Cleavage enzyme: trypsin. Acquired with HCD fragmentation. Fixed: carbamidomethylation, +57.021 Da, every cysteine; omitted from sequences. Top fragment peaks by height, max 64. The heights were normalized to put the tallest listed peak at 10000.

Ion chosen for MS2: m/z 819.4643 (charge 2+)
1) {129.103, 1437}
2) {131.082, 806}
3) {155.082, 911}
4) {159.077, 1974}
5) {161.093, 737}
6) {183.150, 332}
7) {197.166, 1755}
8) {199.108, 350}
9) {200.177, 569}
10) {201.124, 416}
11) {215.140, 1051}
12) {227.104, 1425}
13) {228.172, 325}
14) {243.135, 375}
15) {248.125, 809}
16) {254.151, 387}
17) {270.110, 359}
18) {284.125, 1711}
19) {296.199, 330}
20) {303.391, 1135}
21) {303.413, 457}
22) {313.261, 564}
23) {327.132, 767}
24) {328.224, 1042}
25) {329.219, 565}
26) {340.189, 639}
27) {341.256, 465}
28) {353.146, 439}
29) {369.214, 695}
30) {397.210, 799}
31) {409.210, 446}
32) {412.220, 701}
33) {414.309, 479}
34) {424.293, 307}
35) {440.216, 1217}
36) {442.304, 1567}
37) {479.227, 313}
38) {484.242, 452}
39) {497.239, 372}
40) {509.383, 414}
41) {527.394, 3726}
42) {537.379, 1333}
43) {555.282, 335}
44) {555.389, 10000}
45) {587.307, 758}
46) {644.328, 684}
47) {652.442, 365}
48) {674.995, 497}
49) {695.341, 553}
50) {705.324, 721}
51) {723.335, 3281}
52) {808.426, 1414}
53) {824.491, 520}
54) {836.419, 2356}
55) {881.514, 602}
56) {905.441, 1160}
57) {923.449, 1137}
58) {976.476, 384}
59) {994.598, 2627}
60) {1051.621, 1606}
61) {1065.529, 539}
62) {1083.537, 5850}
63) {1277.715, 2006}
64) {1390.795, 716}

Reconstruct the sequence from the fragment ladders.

The neutral mass calculated from the precursor m/z 819.4643 and charge 2+ is 1636.914 Da.

y-ion ladder, read starting at the C-terminus, from H2O plus a proton (19.018):
y2 161.093: +142.075 = possibly A + A
y3 248.125: +87.032 = S
y? 587.307: +339.182 = a gap, left open
y? 644.328: +57.021 = G
y? 1083.537: +439.209 = a gap, left open
Taking the last y ion from MH+ leaves 554.38 = a gap, left open

b fragments, read from the N-terminus, starting with one proton (1.007):
b2 228.172: +227.165 = perhaps K + V (order unknown)
b3 329.219: +101.047 = T
b4 442.304: +113.085 = L/I
b5 555.389: +113.085 = L/I
b6 652.442: +97.053 = P
b8 824.491: +172.049 = perhaps D + G (order unknown)
b9 881.514: +57.023 = G
b10 994.598: +113.084 = L/I
b11 1051.621: +57.023 = G
b13 1277.715: +226.094 = perhaps E + P (order unknown)
b14 1390.795: +113.080 = L/I
The gap from the last b ion to the whole peptide (MH+, less water) is 229.12, which corresponds to perhaps Q + T (order unknown)

So far the sequence reads <gap 227.165>TLLP<gap 172.049>GLG<gap 226.094>LS<gap 142.075>, with masses in place of the unread parts. L stands for leucine or isoleucine, which have the same mass.

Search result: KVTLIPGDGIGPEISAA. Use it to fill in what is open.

227.165: KV, 227.163 by calculation
172.049: GD, 172.048 by calculation
226.094: PE, 226.095 by calculation
142.075: AA, 142.074 by calculation
Peptide mass: 1636.904 Da (calculated).

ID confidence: 0.99
Peak identities: 555.389: b(5), 1083.537: y(12), 527.394: a(5), 994.598: b(10), 1277.715: b(13), 159.077: int. SA, 284.125: int. GPE, 1051.621: b(11), 442.304: b(4), 227.104: int. PE, 537.379: b(5)-H2O, 440.216: int. PGDGI, 215.140: int. TL, 328.224: int. TLI, 155.082: int. PG, 248.125: y(3), 131.082: int. SA-CO, 397.210: int. IGPE, 327.132: int. PGDG, 587.307: y(6), 161.093: y(2), 1390.795: b(14), 644.328: y(7), 340.189: int. PEI, 881.514: b(9), 200.177: a(2), 329.219: b(3), 1065.529: y(12)-H2O, 824.491: b(8), 414.309: a(4), 201.124: int. VT, 243.135: int. EI, 497.239: int. PGDGIG, 652.442: b(6), 270.110: int. PGD, 199.108: int. PE-CO, 228.172: b(2), 424.293: b(4)-H2O